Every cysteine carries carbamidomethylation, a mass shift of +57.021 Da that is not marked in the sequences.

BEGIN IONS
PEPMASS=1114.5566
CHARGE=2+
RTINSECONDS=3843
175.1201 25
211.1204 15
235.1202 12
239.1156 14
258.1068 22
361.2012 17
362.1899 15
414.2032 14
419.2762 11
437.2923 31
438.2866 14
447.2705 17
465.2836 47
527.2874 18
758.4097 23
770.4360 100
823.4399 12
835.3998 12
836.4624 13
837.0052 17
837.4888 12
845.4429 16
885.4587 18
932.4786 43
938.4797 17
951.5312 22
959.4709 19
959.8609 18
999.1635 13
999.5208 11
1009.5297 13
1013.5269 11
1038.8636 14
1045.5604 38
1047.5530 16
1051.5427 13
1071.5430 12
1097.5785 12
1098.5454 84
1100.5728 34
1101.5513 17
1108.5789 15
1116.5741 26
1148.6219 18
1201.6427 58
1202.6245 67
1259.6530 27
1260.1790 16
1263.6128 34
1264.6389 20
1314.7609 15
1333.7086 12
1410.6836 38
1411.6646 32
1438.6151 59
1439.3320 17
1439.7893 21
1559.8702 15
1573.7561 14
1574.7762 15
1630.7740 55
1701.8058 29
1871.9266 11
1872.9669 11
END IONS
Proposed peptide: AADVGLAGYFYSQDPAQIWR (confident, 99%)
Chemical formula: C103H146N26O30
Precursor error: +12.9 ppm
Protein: Succinate-semialdehyde dehydrogenase, mitochondrial (ALDH5A1, P51649)
Protein's organism: Homo sapiens
Measured neutral mass: 2227.099 Da
What each peak is: 175.12 [y1], 258.11 [b3], 361.20 [y2], 414.20 [b5], 527.29 [b6], 770.44 [y6], 885.46 [y7], 1013.53 [y8], 1100.57 [y9], 1263.61 [y10], 1410.68 [y11], 1573.76 [y12], 1630.77 [y13], 1701.81 [y14], 1871.93 [y16]

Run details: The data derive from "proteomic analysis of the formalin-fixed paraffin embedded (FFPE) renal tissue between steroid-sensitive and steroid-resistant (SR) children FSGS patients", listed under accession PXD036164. Organism of origin: Homo sapiens. Experimental condition: material: kidney biopsy, formalin-fixed paraffin-embedded; clinical group: focal segmental glomerulosclerosis (children). Enzymatic digestion was performed using trypsin. Instrument: Q Exactive HF (fragmentation by HCD).